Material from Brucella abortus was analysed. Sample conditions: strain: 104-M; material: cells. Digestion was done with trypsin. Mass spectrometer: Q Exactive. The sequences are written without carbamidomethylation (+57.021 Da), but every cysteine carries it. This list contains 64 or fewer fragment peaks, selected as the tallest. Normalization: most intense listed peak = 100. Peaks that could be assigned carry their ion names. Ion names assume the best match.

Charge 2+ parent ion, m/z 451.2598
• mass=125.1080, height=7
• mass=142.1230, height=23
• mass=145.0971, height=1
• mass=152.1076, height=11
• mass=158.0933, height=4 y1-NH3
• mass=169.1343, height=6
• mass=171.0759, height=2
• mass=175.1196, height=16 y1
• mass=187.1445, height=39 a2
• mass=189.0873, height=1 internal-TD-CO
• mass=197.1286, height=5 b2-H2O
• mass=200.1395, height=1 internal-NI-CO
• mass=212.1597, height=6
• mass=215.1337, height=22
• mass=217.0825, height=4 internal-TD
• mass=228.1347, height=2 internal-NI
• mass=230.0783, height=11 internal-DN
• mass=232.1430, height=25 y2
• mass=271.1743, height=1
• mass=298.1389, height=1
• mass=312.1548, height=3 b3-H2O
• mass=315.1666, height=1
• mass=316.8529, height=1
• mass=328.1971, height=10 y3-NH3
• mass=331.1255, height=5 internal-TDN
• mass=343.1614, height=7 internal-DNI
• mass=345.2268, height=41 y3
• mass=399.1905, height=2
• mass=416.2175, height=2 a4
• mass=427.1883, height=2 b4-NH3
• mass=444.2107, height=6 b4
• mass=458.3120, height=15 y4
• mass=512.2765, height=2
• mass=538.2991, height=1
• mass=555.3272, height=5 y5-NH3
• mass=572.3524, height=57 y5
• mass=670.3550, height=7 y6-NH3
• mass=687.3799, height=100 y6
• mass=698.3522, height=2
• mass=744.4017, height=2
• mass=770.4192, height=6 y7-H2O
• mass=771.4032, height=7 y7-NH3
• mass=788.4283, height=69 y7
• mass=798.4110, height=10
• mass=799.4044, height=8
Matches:
1. LTDNILGR: 0.99
Calculated mass: 900.5029 Da
Matched intensity: 80%
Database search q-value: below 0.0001
Protein's organism: Brucella abortus
Order not shown by the fragments: none